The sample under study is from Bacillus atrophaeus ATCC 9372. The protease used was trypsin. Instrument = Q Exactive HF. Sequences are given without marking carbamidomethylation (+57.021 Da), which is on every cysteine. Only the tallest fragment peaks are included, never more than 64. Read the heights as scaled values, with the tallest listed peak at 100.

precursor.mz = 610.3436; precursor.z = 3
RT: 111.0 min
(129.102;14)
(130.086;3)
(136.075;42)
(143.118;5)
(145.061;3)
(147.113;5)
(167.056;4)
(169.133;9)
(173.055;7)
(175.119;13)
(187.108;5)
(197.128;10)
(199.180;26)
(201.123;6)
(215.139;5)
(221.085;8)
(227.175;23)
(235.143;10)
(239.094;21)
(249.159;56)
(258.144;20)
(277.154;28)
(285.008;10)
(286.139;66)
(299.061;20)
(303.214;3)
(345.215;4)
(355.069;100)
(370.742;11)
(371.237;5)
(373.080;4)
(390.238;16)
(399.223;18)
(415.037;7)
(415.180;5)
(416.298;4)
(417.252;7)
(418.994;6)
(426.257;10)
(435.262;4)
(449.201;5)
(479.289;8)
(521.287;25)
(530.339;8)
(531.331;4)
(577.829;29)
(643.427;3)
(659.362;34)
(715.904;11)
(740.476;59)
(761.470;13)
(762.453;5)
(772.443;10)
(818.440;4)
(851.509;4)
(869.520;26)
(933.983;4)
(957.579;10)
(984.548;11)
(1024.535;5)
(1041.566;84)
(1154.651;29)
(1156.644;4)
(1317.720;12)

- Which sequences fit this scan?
  DGILIYIGDEPLLNKR (firm)

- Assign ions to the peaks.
  1041.566 = y9+; 286.139 = b3+; 740.476 = y6+; 249.159 = int(IY-CO); 136.075 = imm. Y; 659.362 = y11++; 577.829 = y10++; 1154.651 = y10+; 277.154 = int(IY); 869.520 = y7+; 199.180 = int(IL-CO); 521.287 = y9++; 227.175 = int(IL); 258.144 = a3+; 399.223 = b4+; 390.238 = int(LIY); 175.119 = y1+; 1317.720 = y11+; 370.742 = y6++; 715.904 = y12++; 984.548 = y8+; 772.443 = y13++; 426.257 = y7-H2O++; 530.339 = y4+; 417.252 = y3+; 173.055 = b2+; 1024.535 = y9-NH3+; 449.201 = int(YIGD); 415.180 = int(IGDE); 435.262 = y7++; 851.509 = y7-H2O+; 145.061 = a2+; 303.214 = y2+; 643.427 = y5+

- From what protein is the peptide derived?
  UDP-N-acetylmuramoyl-tripeptide--D-alanyl-D-alanine ligase (murF, A0ABM5M5L4), residues 218 to 233.

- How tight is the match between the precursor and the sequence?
  Error -0.3 ppm vs. calculated m/z 610.3438.

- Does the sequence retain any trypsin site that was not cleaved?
  1 skipped, after K15.